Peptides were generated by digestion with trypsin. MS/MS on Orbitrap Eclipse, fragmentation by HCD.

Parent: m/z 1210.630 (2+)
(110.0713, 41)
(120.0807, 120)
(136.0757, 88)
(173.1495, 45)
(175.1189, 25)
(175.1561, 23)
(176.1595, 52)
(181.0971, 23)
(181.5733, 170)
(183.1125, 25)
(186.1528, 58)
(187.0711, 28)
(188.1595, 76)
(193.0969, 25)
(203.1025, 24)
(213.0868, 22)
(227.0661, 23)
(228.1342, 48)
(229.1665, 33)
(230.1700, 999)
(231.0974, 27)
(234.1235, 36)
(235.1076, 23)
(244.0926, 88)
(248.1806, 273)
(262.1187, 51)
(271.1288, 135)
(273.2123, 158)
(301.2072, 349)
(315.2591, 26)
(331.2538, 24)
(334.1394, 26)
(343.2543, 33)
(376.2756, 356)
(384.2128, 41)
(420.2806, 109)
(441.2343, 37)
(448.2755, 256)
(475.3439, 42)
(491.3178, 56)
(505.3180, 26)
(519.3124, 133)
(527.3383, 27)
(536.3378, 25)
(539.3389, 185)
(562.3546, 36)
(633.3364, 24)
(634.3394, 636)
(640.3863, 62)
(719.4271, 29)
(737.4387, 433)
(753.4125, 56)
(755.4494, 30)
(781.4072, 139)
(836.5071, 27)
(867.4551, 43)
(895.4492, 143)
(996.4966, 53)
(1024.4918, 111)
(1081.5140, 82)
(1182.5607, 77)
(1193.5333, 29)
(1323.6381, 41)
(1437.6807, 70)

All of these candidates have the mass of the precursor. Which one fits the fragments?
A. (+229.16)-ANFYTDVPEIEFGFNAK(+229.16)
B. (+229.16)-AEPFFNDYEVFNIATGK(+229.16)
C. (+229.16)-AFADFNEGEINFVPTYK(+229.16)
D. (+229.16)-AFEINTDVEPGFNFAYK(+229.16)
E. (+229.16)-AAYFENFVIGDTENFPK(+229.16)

(+229.16)-AFADFNEGEINFVPTYK(+229.16), candidate C. Matched fragment ions of the b and y series: 2 for A, 2 for B, 15 for C, 4 for D and 2 for E.

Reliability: 0.99
Fragment annotation: intact tag (230.1700), b4 (634.3394), y4 (737.4387), y1 (376.2756), b1 (301.2072), b2 (448.2755), y2 (539.3389), a1 (273.2123), b6 (895.4492), b5 (781.4072), b3 (519.3124), imm(F) (120.0807), b7 (1024.4918), a2 (420.2806), int. NE (244.0926), imm(Y) (136.0757), b8 (1081.5140), b11 (1437.6807), y3 (640.3863), a3 (491.3178), a5 (753.4125), a7 (996.4966), int. FN (262.1187), int. IN (228.1342), a6 (867.4551), b10 (1323.6381), int. FN-CO (234.1235), b9-NH3 (1193.5333), y4-H2O (719.4271), int. AD (187.0711), y5 (836.5071), int. FAD (334.1394)